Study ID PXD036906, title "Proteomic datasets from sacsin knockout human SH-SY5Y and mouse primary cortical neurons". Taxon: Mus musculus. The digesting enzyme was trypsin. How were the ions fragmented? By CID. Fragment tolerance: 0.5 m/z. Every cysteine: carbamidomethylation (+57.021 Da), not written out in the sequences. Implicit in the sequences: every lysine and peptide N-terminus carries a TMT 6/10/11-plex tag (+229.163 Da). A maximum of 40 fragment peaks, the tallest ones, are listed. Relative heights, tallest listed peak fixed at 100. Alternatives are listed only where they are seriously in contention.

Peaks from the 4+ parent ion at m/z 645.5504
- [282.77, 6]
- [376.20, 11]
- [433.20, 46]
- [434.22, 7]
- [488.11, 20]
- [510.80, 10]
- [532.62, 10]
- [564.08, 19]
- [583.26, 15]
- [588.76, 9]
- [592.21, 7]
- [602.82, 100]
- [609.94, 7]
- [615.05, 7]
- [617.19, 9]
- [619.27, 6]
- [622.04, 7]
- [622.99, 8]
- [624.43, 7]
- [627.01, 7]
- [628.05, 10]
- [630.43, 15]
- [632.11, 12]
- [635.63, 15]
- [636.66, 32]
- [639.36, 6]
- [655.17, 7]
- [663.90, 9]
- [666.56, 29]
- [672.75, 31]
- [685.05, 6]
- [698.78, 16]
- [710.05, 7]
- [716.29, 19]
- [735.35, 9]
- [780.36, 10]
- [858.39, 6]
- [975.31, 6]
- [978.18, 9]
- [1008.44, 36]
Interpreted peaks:
y1	376.20
y2	433.20
y3	564.08
y3²⁺	282.77
y9²⁺	655.17
y10²⁺	698.78
y11²⁺	780.36
b8²⁺	510.80
b9²⁺	592.21
b10²⁺	635.63
b11²⁺	716.29
b16²⁺	1008.44
y4-H2O	617.19
b9-H2O²⁺	583.26
y2+i	434.22
Peptide candidates: {"TTEEDAGSYSCWVDNAMGK": 0.90}
Formula: C103[13C]8H169N25[15N]2O39S2; Monoisotopic mass: 2578.1721 Da; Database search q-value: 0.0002; Protein: Neural cell adhesion molecule L1-like protein (Chl1, P70232); Organism: Mus musculus; Observed mass: 2578.172 Da